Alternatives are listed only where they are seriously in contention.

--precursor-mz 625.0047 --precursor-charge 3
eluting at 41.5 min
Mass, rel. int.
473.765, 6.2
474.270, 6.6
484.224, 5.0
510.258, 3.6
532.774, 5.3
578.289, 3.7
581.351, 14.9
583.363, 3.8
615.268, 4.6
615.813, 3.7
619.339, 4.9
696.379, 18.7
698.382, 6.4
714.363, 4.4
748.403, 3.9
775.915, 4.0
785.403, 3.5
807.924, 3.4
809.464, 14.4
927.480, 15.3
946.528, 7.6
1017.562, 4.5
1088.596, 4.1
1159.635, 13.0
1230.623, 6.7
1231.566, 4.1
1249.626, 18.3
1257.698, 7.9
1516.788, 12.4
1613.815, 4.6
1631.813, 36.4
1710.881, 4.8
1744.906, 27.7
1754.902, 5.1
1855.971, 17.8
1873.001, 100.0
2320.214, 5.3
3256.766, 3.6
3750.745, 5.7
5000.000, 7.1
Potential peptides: {"KLDEEVAAAHLDHLGVR": "firm, 99%"}
Modifications: none
Theoretical neutral mass: 1871.9854 Da
Error: +3.7 ppm
Matched intensity: 69%
Backbone bonds with an ion: 10 of 16
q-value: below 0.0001
Measured neutral mass: 1871.992 Da
Order taken from the database: E4-V6, H13-R17
Ion assignments: 1873.001 -> precursor, 1631.813 -> y15, 1744.906 -> y16, 696.379 -> y6, 927.480 -> b9, 581.351 -> y5, 809.464 -> y7, 1159.635 -> y11, 1516.788 -> y14, 946.528 -> y8, 474.270 -> y8 2+ M+1, 473.765 -> y8 2+, 532.774 -> b10 2+, 1613.815 -> y15-H2O, 1017.562 -> y9, 714.363 -> b6, 1088.596 -> y10, 785.403 -> b7

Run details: The origin of the sample is Adineta vaga. Sample conditions: material: whole animal soluble protein extract. Protease: trypsin. Data were collected on timsTOF Pro.